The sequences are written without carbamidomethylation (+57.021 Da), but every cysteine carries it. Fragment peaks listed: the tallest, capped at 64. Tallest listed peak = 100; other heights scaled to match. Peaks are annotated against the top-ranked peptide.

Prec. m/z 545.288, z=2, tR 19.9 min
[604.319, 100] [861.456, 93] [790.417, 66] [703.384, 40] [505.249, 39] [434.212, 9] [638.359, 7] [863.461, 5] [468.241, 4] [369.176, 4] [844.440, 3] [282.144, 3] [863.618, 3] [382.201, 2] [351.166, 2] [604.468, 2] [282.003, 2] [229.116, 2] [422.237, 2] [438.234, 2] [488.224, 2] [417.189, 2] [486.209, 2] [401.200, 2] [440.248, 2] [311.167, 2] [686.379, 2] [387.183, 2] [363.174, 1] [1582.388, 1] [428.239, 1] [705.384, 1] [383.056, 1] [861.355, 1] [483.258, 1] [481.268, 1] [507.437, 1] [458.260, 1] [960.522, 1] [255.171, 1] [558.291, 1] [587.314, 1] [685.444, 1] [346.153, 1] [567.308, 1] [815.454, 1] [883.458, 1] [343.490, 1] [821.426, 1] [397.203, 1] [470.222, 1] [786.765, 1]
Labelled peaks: 604.319 = y6; 861.456 = y9; 790.417 = y8; 703.384 = y7; 505.249 = y5; 434.212 = y4; 468.241 = b5-H2O; 369.176 = b4-H2O; 282.144 = b3-H2O; 229.116 = b2; 488.224 = y5-NH3; 417.189 = y4-NH3; 387.183 = b4; 363.174 = y3; 960.522 = y10; 346.153 = y3-NH3; 567.308 = b6-H2O
Possible sequences:
#1 EVASVVAAGMR | 0.99
Molecular formula: C45H80N14O15S
Calculated monoisotopic mass: 1088.5648 Da
Intensity explained: 85%
Backbone bonds with an ion: 8 of 10
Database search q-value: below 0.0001

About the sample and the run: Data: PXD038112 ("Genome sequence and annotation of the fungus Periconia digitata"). The sample derives from Periconia digitata. The proteins underwent trypsin digestion. Mass spectrometer: timsTOF Pro.